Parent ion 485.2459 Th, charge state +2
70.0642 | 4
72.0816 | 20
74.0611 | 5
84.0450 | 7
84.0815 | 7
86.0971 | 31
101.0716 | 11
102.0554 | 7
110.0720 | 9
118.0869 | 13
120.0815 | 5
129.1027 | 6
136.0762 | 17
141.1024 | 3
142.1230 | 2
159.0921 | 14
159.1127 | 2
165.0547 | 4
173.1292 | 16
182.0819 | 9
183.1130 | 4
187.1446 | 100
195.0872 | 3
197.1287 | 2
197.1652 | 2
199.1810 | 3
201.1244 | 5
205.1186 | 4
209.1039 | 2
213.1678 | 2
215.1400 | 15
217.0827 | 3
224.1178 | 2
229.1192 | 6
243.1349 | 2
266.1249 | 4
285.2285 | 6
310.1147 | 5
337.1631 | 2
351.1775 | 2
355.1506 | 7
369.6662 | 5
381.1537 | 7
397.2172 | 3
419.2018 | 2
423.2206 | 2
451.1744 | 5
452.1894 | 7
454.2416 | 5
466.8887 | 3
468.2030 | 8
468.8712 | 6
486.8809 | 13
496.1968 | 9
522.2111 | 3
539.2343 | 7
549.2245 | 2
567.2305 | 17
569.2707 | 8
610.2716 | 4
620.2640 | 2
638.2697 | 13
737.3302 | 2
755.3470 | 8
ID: TLWDGHAAV
Confidence: 99%
Monoisotopic mass: 968.4716 Da | Explained intensity: 52% | Protein match: DGAT1/2-independent enzyme synthesizing storage lipids (TMEM68, Q96MH6) | Position in protein: 98-106 | Organism: Homo sapiens | Stretches of unproven order: T1-L2, H6-A8
Fragment assignments: y1 at 118.0869, y4 at 397.2172, y5 at 454.2416, y6 at 569.2707, y7 at 755.3470, b2 at 215.1400, y7-H2O at 737.3302, b2-H2O at 197.1287, a1 at 74.0611, a2 at 187.1446, int. GH at 195.0872, int. HA at 209.1039, int. GHA at 266.1249, int. DGH at 310.1147, int. GHAA at 337.1631, int. DGHA at 381.1537, int. WDGH at 496.1968, V immonium at 72.0816, L/I immonium at 86.0971, H immonium at 110.0720, W immonium at 159.0921

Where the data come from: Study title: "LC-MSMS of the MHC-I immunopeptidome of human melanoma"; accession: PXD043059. Sample: Homo sapiens. Sample conditions: extract: MHC class I immunoprecipitated peptides. The workflow contained no protease digestion step. Tandem mass spectra were obtained on orbitrap.